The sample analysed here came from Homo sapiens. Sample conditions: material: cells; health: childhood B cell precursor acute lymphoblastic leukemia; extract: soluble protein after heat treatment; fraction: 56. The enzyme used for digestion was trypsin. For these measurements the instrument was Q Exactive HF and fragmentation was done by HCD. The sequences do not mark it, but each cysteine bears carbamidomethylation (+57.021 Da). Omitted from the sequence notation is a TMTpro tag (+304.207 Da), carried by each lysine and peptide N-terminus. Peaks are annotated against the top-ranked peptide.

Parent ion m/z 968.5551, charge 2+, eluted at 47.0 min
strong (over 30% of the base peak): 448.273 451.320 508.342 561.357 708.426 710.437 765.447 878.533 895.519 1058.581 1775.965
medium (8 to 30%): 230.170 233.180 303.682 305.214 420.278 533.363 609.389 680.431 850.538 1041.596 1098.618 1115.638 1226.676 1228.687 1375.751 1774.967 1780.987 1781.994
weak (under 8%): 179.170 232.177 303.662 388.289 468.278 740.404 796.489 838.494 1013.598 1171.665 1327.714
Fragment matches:
451.320,y1
508.342,y2
609.389,y3
710.437,y4
838.494,y5
895.519,y6
1058.581,y7
1171.665,y8
1228.687,y9
1375.751,y10
448.273,b1
561.357,b2
708.426,b3
765.447,b4
878.533,b5
1041.596,b6
1098.618,b7
1226.676,b8
1327.714,b9
420.278,a1
533.363,a2
680.431,a3
850.538,a5
1013.598,a6
305.214,tag ion
Leading candidate: E[Methyl]IFGLYGQTTGK - 0.90
Cleavages seen: 11 of 11 | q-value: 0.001 | Source protein: Small COPII coat GTPase SAR1A (SAR1A, Q9NR31) | Protein's organism: Homo sapiens | Order taken from the database: none